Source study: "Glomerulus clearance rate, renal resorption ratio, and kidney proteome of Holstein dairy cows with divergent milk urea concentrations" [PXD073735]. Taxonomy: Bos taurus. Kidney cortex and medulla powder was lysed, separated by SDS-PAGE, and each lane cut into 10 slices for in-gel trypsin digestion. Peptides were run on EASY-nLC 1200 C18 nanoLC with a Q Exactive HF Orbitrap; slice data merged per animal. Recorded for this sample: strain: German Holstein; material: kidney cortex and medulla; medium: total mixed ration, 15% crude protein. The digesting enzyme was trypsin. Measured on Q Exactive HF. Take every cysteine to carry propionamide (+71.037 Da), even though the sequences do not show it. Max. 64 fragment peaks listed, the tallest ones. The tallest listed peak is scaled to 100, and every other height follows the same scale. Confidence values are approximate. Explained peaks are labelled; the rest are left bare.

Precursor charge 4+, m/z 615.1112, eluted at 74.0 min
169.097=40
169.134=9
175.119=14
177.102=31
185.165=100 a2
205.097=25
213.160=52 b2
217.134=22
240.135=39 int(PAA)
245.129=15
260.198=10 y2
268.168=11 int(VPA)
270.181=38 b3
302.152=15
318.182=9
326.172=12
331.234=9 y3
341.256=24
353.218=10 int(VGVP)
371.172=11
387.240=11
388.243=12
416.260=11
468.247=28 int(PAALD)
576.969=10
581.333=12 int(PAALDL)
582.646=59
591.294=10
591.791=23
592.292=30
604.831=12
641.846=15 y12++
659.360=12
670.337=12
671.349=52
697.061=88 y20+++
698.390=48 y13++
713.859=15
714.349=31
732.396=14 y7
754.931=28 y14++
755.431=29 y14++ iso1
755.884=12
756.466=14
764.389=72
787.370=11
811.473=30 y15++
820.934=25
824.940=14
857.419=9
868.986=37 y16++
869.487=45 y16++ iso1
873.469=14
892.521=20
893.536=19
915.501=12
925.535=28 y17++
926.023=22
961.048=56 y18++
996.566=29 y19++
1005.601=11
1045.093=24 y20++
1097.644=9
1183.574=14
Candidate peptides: {"LVGVPAALDLIISGRHISANEALK": 0.99}
Modifications: none
Monoisotopic mass: 2456.4115 Da
Matched intensity: 49%
Backbone bonds with an ion: 14 of 23
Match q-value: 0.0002
Observed mass: 2456.416 Da
Residues whose order the peaks leave open: L1-V2, S13-I17, S18-E21, L23-K24